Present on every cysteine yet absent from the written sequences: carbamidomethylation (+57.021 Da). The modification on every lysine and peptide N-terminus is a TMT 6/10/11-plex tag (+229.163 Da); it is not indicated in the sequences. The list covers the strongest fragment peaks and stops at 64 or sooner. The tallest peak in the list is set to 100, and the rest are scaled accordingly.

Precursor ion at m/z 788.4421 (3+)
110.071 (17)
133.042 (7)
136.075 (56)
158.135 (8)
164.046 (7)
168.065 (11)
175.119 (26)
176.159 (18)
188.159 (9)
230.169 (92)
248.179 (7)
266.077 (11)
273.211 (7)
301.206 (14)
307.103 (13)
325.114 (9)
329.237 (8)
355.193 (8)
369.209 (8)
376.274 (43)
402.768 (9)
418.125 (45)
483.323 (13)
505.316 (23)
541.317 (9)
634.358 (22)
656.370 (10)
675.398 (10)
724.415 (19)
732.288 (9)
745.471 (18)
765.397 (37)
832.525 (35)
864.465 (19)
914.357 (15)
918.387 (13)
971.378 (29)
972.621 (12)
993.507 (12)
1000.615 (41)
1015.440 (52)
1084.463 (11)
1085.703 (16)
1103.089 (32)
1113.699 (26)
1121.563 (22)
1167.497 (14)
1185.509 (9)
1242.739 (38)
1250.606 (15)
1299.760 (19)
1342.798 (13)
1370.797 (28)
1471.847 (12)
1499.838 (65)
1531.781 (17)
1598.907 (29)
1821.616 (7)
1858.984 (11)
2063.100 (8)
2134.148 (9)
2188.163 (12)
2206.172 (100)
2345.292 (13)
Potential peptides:
1. ASSKPAIEGAEVMEEK [99%]
Molecular formula: C94[13C]12H178N21[15N]3O33S; Monoisotopic mass: 2362.3022 Da; Error: +0.9 ppm; Organism: Nematostella vectensis; Observed mass: 2362.304 Da; Residues the ladder does not order: S2-K4, P5-A6
Ion assignments:
- 230.169: tag ion
- 273.211: a1
- 301.206: b1
- 376.274: y1
- 505.316: y2
- 634.358: y3
- 765.397: y4
- 832.525: b4
- 864.465: y5
- 972.621: a6
- 993.507: y6
- 1000.615: b6
- 1085.703: a7
- 1113.699: b7
- 1121.563: y8
- 1242.739: b8
- 1250.606: y9
- 1299.760: b9
- 1342.798: a10
- 1370.797: b10
- 1471.847: a11
- 1499.838: b11
- 1531.781: y12
- 1598.907: b12
- 1858.984: b14
- 2063.100: y15

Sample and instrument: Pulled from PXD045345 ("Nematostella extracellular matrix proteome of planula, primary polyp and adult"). Species: Nematostella vectensis. Sample conditions: material: decellularized mesoglea (extracellular matrix). Proteins were cut into peptides with trypsin. The spectra were recorded on Q Exactive.